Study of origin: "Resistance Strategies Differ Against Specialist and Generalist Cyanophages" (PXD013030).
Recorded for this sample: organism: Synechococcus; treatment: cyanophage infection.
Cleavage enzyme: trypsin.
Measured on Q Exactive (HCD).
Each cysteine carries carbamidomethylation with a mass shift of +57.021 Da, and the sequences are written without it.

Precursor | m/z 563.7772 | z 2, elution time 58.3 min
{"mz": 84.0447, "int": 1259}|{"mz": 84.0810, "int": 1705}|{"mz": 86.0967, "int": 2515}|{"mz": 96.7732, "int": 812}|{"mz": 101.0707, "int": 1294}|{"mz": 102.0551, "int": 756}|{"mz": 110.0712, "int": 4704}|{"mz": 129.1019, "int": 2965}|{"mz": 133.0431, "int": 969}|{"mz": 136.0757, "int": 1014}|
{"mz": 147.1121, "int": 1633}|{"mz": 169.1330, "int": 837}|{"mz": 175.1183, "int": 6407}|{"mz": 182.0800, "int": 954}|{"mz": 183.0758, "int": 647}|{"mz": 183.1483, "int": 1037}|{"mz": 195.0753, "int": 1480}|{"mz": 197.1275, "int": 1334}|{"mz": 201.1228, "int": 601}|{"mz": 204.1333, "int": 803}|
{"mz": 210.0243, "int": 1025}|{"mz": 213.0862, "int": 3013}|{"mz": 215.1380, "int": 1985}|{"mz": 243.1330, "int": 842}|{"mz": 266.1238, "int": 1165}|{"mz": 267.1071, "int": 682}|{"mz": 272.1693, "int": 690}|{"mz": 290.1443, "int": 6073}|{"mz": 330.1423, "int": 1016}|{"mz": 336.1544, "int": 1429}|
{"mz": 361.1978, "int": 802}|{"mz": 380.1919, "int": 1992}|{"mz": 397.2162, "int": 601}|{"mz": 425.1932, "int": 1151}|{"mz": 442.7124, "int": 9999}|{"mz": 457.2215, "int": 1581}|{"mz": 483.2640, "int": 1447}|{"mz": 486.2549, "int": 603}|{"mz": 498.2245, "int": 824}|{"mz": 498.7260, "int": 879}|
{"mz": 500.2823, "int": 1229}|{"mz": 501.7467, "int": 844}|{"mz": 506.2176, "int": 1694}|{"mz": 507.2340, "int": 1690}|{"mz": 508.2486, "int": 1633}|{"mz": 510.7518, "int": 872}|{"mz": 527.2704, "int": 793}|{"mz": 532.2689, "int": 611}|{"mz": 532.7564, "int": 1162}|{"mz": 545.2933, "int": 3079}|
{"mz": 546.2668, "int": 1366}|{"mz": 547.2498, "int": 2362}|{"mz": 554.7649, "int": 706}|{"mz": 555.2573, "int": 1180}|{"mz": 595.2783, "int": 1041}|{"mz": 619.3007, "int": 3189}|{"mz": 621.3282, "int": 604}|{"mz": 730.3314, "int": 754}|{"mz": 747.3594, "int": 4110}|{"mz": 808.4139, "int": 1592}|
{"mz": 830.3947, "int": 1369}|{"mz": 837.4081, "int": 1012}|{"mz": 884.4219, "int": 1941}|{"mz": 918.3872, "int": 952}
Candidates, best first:
* IEHQITDDR (99%)
PTMs: none
Calculated monoisotopic mass: 1125.5415 Da
Matched intensity: 56%
Precursor neutral mass: 1125.540 Da
Residues whose order the peaks leave open: T6-D7
Peak identities: 175.1183 y1; 290.1443 y2; 506.2176 y4; 619.3007 y5; 747.3594 y6; 884.4219 y7; 442.7124 y7 2+; 507.2340 y8 2+; 243.1330 b2; 380.1919 b3; 508.2486 b4; 621.3282 b5; 837.4081 b7; 730.3314 y6-NH3; 498.2245 y8-H2O 2+; 215.1380 a2; 554.7649 prec-H2O 2+; 555.2573 prec-NH3 2+; 266.1238 internal HQ; 267.1071 internal EH; 84.0447 immonium E-H2O; 86.0967 immonium L/I; 101.0707 immonium Q; 102.0551 immonium E; 110.0712 immonium H; 498.7260 y8-H2O 2+ isotope